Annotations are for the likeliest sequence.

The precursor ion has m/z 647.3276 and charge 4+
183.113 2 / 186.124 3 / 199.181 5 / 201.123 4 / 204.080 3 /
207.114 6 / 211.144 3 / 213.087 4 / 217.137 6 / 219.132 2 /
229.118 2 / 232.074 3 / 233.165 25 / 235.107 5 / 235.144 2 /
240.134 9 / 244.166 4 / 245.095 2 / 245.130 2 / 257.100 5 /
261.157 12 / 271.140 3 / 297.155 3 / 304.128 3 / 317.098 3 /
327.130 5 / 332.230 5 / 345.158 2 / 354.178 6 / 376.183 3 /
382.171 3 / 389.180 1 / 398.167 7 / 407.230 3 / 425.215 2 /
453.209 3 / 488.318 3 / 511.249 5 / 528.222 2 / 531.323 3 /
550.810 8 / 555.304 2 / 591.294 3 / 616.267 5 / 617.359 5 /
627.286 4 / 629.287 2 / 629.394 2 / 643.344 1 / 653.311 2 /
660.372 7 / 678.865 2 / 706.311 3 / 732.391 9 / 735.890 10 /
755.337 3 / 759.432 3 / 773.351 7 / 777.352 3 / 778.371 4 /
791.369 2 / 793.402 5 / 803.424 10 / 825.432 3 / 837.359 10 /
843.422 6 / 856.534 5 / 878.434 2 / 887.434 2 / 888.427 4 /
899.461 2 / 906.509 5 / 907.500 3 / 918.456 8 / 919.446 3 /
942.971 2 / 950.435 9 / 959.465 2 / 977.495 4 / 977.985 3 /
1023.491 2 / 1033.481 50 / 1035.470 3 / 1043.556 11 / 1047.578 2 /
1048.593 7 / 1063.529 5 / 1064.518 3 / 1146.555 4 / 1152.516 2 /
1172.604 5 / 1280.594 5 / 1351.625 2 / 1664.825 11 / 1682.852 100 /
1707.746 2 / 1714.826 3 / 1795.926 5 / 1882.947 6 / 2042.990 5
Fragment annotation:
| m/z | ion |
|---|---|
| 271.140 | internal NGV |
| 327.130 | internal PDN |
| 332.230 | y2 |
| 376.183 | internal FVE |
| 382.171 | b5-NH3 |
| 398.167 | internal PDNA |
| 453.209 | b6-NH3 |
| 511.249 | internal PDNAI |
| 531.323 | y4 |
| 616.267 | b7-NH3 |
| 643.344 | y10++ |
| 660.372 | y5 |
| 678.865 | y11++ |
| 735.890 | y12++ |
| 759.432 | y6 |
| 773.351 | b9-H2O |
| 791.369 | b9 |
| 793.402 | y13++ |
| 887.434 | b10-NH3 |
| 906.509 | y7 |
| 977.495 | y17++ |
| 1043.556 | y8 |
| 1172.604 | y9 |
| 1664.825 | y14-H2O |
| 1682.852 | y14 |
| 1795.926 | y15 |
| 1882.947 | y16 |
Peptide call: GANGVAYASLPDNAIEHFVEQAK(+57.02)K, probability 65% or GANGVAYASLPDNAIEHFVEQAKK(+57.02), probability 10%
The fragments leave the site open.

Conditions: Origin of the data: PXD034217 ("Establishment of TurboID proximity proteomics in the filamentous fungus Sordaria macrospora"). Organism: Sordaria macrospora. Experimental condition: material: mycelium; medium: Sordaria Westergaard's medium with 50 nM biotin and 40 mg/L arginine; time: 4 days growth; treatment: biotin boost 10 µM, 30 min; extract: biotin affinity purification (Strep-Tactin). The peptides result from digestion with trypsin. Acquisition was done on Q Exactive HF. The peak lists were processed by MaxQuant, which moves fragments of known charge to their 1+ m/z.